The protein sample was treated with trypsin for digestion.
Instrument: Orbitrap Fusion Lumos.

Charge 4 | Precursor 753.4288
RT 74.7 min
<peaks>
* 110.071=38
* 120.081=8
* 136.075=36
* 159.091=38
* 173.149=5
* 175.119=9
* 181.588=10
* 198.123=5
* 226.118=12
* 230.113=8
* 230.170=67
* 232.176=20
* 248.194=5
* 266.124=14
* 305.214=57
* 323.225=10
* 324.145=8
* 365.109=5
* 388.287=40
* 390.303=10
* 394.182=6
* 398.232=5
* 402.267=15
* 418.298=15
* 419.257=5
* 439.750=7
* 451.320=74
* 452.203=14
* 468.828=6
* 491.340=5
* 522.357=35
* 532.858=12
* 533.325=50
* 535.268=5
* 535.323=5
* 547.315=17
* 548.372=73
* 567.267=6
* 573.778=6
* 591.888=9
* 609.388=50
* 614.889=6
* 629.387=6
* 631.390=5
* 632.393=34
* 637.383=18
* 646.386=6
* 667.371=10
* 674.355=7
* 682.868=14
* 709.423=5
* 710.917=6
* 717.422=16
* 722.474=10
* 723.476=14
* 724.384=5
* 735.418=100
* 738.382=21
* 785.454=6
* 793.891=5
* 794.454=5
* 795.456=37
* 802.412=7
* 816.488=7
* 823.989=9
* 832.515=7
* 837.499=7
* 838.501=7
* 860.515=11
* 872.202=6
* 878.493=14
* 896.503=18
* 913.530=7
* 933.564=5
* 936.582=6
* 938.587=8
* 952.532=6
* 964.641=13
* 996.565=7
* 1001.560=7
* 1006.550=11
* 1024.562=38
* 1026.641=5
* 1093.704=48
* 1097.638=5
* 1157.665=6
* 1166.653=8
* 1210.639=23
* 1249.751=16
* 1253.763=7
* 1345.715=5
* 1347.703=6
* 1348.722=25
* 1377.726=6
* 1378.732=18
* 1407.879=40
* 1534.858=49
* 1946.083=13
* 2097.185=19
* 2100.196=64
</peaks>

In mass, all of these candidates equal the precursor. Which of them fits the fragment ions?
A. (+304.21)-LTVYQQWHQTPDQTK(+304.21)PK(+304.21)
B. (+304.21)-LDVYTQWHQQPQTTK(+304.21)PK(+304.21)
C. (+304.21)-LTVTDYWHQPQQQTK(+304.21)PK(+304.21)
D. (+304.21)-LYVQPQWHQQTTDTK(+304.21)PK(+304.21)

B, peptide (+304.21)-LDVYTQWHQQPQTTK(+304.21)PK(+304.21). Matches among the b and y ions: 3 for A, 15 for B, 3 for C and 4 for D.

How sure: almost certain
Assignments:
110.071: imm H
136.075: imm Y
159.091: imm W
305.214: tag ion
390.303: a1
394.182: int(HQQ)
418.298: b1
451.320: y1
452.203: int(QWH)
533.325: b2
548.372: y2
591.888: y5++
632.393: b3
674.355: b8++
738.382: b9++
795.456: b4
802.412: b10++
823.989: y9-NH3++
860.515: int(PQTTK(+304.21))
878.493: b5-H2O
896.503: b5
996.565: a6
1006.550: b6-H2O
1024.562: b6
1210.639: b7
1347.703: b8
1407.879: y7
2097.185: y12-H2O